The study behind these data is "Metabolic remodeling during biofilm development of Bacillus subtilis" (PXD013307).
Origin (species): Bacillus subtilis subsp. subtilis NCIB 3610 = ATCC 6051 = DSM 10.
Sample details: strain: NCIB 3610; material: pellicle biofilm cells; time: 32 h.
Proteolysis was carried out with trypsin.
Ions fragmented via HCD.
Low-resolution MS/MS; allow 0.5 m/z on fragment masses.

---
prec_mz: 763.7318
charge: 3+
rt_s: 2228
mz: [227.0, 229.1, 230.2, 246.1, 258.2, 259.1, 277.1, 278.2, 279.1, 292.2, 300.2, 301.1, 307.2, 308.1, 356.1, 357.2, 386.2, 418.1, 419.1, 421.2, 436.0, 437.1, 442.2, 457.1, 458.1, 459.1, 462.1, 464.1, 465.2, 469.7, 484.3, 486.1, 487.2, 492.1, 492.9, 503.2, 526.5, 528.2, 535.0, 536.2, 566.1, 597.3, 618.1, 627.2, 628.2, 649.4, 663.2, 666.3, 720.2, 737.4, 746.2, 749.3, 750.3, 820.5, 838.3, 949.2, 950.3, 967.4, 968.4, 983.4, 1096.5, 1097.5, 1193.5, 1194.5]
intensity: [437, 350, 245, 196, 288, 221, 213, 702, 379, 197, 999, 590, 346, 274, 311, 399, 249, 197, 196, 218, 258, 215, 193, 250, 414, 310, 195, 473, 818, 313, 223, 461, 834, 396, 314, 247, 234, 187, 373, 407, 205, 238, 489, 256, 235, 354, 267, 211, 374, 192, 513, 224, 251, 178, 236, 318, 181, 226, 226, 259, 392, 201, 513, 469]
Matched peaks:
- y2, 246.1
- y4, 503.2
- y5, 666.3
- y6, 737.4
- y7, 838.3
- y8, 967.4
- y8++, 484.3
- b5, 627.2
- b8, 983.4
- b8++, 492.1
- y10++ or b10++, 597.3
- y9 or b9, 1096.5
- y10 or b10, 1193.5
Peptide call: KIFTHIENLPEETAYQEVK, 99%
Monoisotopic mass: 2288.1689 Da
Precursor mass error: +2.1 ppm
Intensity explained: 17%
Bond coverage: 8 of 18
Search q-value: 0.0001
Organism: Bacillus subtilis
Residues the ladder does not order: K1-H5, I6-N8, L9-E11, Q16-E17, V18-K19